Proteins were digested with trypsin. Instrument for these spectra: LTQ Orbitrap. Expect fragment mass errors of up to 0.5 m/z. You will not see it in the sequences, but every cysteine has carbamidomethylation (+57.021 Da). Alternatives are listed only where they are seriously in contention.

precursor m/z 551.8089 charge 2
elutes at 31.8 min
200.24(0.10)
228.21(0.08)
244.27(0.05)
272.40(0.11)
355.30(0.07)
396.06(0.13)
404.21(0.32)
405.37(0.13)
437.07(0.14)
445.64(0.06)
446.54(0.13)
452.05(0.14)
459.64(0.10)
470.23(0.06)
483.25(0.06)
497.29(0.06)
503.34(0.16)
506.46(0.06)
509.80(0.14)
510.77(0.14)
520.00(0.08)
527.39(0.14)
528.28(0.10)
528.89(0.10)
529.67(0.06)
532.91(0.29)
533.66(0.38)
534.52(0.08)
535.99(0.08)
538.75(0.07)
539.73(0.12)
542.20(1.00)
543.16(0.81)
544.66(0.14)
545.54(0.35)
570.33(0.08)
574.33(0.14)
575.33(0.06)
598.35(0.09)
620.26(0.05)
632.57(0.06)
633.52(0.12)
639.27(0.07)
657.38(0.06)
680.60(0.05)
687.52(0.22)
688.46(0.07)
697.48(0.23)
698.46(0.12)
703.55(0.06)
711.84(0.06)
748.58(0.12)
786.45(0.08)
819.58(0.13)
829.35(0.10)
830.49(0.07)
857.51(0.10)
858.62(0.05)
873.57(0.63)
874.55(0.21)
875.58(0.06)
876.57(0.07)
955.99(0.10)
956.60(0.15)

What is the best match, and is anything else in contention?
(ac)-AAVAGASSSVIK
Estimated confidence: 0.99

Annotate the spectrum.
- 446.54: y4
- 533.66: y5
- 748.58: y8
- 819.58: y9
- 355.30: b4
- 483.25: b6
- 570.33: b7
- 657.38: b8
- 956.60: b11
- 639.27: b8-H2O
- 534.52: y5 isotope

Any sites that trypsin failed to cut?
No.

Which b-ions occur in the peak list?
b4, b6, b7, b8 and b11.